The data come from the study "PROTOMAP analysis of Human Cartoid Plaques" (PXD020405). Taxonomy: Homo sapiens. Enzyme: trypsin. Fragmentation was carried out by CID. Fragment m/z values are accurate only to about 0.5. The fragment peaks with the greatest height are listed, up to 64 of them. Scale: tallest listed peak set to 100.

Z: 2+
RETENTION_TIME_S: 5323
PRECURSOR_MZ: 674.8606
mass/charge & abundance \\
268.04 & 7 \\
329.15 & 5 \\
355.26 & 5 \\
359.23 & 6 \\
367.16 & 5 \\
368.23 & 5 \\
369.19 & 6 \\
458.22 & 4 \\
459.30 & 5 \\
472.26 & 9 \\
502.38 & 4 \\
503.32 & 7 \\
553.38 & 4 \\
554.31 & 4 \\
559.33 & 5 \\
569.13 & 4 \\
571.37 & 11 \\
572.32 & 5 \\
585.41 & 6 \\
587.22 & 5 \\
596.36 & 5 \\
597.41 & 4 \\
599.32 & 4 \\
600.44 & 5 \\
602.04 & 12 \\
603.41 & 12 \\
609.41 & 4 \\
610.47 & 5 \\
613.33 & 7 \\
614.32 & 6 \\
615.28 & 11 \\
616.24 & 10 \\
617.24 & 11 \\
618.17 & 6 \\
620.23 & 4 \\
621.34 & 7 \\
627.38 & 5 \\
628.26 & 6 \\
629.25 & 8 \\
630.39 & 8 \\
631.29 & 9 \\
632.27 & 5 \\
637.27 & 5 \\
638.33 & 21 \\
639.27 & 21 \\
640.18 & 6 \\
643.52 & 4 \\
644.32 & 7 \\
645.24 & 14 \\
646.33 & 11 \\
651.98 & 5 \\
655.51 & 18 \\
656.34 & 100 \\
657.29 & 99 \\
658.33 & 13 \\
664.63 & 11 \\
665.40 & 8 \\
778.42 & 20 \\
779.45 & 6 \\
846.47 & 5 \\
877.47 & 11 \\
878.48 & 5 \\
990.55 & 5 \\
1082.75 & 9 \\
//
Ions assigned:
  503.32 y5
  778.42 y7
  877.47 y8
  472.26 b5
  571.37 b6
  846.47 b8
  553.38 b6-18
  572.32 b6 isotope
  779.45 y7 isotope
  878.48 y8 isotope
First choice: TGAELVTC(+71.04)GSVLK
Probability correct: 40%
Close rivals: none in contention
Neutral mass: 1347.707 Da